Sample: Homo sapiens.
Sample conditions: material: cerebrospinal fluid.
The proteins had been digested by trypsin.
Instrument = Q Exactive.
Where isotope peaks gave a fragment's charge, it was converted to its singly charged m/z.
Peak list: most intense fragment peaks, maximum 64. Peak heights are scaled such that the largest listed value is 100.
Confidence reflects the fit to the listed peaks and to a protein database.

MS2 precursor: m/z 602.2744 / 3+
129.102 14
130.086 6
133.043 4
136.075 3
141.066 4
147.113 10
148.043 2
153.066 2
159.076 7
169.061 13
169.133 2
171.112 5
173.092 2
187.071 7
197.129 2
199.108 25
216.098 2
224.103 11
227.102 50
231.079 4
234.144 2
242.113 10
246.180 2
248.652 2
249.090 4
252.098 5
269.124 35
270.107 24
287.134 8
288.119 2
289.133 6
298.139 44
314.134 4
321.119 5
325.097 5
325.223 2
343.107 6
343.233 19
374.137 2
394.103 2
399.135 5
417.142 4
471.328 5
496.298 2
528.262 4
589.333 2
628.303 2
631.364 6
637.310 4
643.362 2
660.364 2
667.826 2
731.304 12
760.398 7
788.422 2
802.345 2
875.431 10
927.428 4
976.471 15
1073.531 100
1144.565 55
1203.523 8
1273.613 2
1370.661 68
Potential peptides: no peptide assigned
Measured neutral mass: 1803.801 Da